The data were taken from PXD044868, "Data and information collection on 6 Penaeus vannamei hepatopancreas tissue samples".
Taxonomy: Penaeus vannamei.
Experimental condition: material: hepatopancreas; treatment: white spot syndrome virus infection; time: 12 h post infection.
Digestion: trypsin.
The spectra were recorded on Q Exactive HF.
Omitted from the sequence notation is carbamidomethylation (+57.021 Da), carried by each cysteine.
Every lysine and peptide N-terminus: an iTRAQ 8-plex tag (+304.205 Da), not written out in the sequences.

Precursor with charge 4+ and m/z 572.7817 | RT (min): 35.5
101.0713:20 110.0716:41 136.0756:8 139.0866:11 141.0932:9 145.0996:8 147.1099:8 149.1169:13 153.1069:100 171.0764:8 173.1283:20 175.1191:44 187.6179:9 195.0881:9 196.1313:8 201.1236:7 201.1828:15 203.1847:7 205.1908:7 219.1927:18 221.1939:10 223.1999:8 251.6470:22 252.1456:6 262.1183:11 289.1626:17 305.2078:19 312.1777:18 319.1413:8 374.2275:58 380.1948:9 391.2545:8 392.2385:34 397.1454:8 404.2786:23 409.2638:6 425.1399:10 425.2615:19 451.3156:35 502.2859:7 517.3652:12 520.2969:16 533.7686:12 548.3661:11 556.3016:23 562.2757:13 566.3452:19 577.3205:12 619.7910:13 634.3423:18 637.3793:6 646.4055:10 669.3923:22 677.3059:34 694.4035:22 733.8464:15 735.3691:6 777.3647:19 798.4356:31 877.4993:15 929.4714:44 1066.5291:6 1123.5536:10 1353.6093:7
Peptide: SQGGTSLDDGHMELMLHR
Estimated confidence: firm, 99%
Also possible: n/a
Molecular formula: C87[13C]7H154N29[15N]O32S2
Mass error: -0.7 ppm
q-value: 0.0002
Marked peaks: 175.1191 [y1], 312.1777 [y2], 425.2615 [y3], 556.3016 [y4], 669.3923 [y5], 798.4356 [y6], 929.4714 [y7], 1066.5291 [y8], 533.7686 [y8++], 1123.5536 [y9], 562.2757 [y9++], 619.7910 [y10++], 1353.6093 [y11], 677.3059 [y11++], 733.8464 [y12++], 777.3647 [y13++], 520.2969 [b2], 577.3205 [b3], 634.3423 [b4], 502.2859 [b2-H2O], 173.1283 [int(SL-CO)], 195.0881 [int(GH)], 201.1236 [int(SL)], 425.1399 [int(DDGH)], 101.0713 [imm(Q)], 110.0716 [imm(H)]